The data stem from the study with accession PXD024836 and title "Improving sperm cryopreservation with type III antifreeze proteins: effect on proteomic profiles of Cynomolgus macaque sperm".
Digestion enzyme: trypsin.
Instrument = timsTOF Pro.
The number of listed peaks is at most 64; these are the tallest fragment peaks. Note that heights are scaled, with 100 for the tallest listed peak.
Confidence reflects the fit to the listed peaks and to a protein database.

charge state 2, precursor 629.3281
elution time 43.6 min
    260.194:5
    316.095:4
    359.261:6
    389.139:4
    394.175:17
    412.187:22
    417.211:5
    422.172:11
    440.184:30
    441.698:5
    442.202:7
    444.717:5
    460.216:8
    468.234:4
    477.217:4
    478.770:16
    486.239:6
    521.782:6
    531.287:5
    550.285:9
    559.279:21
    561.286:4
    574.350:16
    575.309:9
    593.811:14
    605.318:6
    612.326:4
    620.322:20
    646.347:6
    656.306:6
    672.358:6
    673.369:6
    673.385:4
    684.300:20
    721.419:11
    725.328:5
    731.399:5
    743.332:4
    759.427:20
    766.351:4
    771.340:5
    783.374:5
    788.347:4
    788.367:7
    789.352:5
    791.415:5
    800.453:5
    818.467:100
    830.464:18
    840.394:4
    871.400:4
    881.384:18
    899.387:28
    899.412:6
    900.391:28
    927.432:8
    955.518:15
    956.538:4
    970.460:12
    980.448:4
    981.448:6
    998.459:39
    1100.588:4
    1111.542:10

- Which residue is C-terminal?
  K = lysine.

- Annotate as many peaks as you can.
  y2 260.19
y3 359.26
y5 574.35
y6 721.42
y7 818.47
y8 955.52
y9 2+ 521.78
y11 2+ 593.81
b5 440.18
b7 684.30
b8 771.34
b9 899.39
b10 998.46
b11 1111.54
y7-H2O 800.45
b5-H2O 422.17
b9-H2O 881.38
b10-H2O 980.45
a5 412.19
a7 656.31
a9 871.40
a10 970.46
p-H2O 2+ 620.32
PFSQ internal 460.22
PFSQV internal 559.28
b9 M+1 900.39

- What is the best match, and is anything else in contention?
  ASGSHPFSQVLK
P(correct): 99%

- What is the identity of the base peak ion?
  m/z 818.467: y7, the last 7 residues (PFSQVLK), charge 1+.

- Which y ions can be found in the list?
  y2, y3, y5, y6, y7, y8, y9 and y11.

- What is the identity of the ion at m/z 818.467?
  m/z 818.467 corresponds to y7, i.e. the last 7 residues (PFSQVLK), charge 1+.

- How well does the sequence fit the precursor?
  The calculated m/z equals 629.3329; accordingly, the error equals -7.7 ppm.